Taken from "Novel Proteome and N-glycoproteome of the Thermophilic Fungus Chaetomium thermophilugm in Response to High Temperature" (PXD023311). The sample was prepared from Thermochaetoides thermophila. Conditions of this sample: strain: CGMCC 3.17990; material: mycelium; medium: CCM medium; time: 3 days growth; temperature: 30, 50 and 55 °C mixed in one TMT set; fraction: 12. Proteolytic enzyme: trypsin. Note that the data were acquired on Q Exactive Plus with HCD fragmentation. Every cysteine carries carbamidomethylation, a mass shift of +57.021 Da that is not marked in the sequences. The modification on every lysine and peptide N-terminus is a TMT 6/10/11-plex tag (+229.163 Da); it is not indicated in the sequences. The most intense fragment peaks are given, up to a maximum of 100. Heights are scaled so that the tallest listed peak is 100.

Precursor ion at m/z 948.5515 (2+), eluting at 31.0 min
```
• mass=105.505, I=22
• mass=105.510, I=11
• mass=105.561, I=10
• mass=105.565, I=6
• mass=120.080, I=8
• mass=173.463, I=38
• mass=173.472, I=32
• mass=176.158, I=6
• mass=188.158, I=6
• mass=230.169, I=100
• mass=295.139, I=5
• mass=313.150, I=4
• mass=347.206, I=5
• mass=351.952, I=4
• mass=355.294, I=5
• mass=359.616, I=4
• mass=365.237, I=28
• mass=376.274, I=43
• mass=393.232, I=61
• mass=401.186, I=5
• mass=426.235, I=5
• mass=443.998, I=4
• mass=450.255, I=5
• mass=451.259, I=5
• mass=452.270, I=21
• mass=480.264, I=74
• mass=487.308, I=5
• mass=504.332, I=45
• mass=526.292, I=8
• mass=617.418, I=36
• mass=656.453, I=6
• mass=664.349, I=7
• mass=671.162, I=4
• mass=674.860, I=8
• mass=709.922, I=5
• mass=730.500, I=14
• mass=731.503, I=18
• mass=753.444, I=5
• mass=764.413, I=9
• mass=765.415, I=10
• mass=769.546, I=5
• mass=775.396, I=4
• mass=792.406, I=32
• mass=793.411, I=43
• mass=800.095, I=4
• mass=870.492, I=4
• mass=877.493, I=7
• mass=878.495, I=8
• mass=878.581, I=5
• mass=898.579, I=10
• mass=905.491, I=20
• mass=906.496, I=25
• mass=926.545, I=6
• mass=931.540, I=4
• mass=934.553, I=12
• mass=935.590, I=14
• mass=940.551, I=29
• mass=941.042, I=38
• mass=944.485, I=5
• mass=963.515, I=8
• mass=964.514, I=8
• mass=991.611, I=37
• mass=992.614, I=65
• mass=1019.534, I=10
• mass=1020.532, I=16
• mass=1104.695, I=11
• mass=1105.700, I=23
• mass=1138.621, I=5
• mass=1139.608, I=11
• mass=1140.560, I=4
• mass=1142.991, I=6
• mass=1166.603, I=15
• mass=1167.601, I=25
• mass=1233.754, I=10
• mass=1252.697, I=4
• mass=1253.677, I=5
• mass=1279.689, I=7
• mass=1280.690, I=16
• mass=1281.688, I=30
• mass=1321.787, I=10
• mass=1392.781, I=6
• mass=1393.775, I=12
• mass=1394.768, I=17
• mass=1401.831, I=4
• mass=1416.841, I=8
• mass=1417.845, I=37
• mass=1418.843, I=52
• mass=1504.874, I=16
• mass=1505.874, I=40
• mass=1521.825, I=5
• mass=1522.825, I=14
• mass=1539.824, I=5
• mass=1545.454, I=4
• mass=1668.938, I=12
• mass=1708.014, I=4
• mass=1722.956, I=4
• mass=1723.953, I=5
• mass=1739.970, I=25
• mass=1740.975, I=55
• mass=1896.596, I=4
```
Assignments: 376.274 [y(1)]; 504.332 [y(2)]; 617.418 [y(3)]; 730.500 [y(4)]; 991.611 [y(7)]; 1104.695 [y(8)]; 1416.841 [y(11)]; 393.232 [b(1)]; 480.264 [b(2)]; 664.349 [b(4)]; 792.406 [b(5)]; 905.491 [b(6)]; 1019.534 [b(8)]; 1166.603 [b(9)]; 1279.689 [b(10)]; 1392.781 [b(11)]; 487.308 [y(2)-NH3]; 365.237 [a(1)]; 452.270 [a(2)]; 764.413 [a(5)]; 877.493 [a(6)]; 295.139 [int. PSQ-H2O]; 313.150 [int. PSQ]; 426.235 [int. PSQI]; 120.080 [Imm-F]; 230.169 [tag ion]
Top hit: YSPSQIGGFILQK (confidence 99%)
Molecular formula: C83[13C]8H144N18[15N]2O23
Calculated monoisotopic mass: 1895.0922 Da
Matched intensity: 38%
Backbone bonds with an ion: 10 of 12
Precursor neutral mass: 1895.088 Da